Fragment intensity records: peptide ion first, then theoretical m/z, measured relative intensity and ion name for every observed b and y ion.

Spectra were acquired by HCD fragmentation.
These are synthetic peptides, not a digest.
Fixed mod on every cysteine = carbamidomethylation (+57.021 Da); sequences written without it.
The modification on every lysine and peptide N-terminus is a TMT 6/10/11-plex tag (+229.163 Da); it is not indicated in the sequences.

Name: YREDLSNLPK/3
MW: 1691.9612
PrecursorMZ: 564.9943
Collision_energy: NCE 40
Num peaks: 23
237.168 14 y2++
275.171 5 b2++
339.692 4 b3++
376.276 30 y1+
393.234 3 b1+
397.206 66 b4++
453.748 4 b5++
473.328 100 y2+
497.264 8 b6++
549.335 1 b2+
554.285 37 b7++
586.413 6 y3+
610.827 5 b8++
659.354 1 b9++
678.377 1 b3+
700.456 3 y4+
787.488 4 y5+
793.404 10 b4+
900.572 5 y6+
906.488 2 b5+
993.520 4 b6+
1107.563 21 b7+
1220.647 3 b8+

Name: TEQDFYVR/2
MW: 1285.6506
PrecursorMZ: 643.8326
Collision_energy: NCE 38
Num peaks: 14
175.119 42 y1+
274.187 6 y2+
331.218 9 b1+
437.251 6 y3+
460.260 13 b2+
584.319 79 y4+
588.319 10 b3+
699.346 5 y5+
703.346 100 b4+
827.405 12 y6+
850.414 47 b5+
956.447 11 y7+
1013.478 28 b6+
1112.546 14 b7+

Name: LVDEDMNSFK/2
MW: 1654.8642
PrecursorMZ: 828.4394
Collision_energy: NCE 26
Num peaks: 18
343.254 66 b1+
376.276 44 y1+
442.323 40 b2+
523.344 20 y2+
557.350 100 b3+
610.376 20 y3+
686.392 19 b4+
724.419 19 y4+
801.419 76 b5+
855.460 69 y5+
932.460 13 b6+
970.487 21 y6+
1046.503 14 b7+
1099.529 70 y7+
1133.535 14 b8+
1214.556 37 y8+
1280.603 11 b9+
1313.625 40 y9+